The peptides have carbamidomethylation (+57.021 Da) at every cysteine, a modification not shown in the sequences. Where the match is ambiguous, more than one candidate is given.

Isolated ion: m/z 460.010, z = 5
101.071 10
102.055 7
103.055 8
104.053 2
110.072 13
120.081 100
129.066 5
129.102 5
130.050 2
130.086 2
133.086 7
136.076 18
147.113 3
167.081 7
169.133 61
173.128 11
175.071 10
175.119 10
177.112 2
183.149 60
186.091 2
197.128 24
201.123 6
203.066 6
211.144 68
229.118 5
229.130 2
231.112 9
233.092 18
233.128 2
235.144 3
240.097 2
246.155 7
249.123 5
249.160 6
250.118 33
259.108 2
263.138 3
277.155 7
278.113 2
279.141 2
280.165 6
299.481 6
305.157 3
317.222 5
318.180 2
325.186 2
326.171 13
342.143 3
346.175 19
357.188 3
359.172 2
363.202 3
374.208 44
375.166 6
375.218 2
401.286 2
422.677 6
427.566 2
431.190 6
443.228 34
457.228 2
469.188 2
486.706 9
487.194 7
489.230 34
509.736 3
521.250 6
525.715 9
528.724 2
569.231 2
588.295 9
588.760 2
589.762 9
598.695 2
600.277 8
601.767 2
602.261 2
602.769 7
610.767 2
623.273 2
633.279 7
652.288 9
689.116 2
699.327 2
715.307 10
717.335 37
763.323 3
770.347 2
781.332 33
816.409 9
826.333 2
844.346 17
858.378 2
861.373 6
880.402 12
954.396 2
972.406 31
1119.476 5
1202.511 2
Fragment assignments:
120.081	immonium F
717.335	y6-CH4SO
489.230	y8^2
781.332	y6
972.406	b8
844.346	b7
326.171	int. PVE
110.072	immonium H
880.402	y7
715.307	b6
101.071	immonium Q
175.119	y1
175.071	a2
486.706	b8^2
588.295	y5-CH4SO
652.288	y5
600.277	b5
102.055	immonium E
487.194	b4
246.155	y2
422.677	b7^2
521.250	y4
203.066	b2
1119.476	b9
357.188	y3-NH3
763.323	y6-H2O
954.396	b8-H2O
610.767	b10^2
104.053	immonium M
457.228	y8-CH4SO^2
826.333	b7-H2O
1202.511	b10-H2O
229.130	y2-NH3
469.188	b4-H2O
Candidate peptides: {"DSFHLDEQFTVPVEMM[Oxidation]QAR": "85%"}
PTMs: oxidation on M16
Formula: C99H150N26O33S2
Share of listed intensity explained: 41%
Bond coverage: 15 of 18
Protein's organism: Homo sapiens
Measured neutral mass: 2295.014 Da
Order taken from the database: D1-S2, F3-H4, M16-Q17

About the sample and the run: The biological material was derived from Homo sapiens. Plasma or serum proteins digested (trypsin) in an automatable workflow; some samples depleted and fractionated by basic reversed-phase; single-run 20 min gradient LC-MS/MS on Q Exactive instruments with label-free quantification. The sample: extract: depleted plasma, basic reversed-phase peptide fraction; fraction: 8. The sample was digested using trypsin. The experiment used HCD for fragmentation.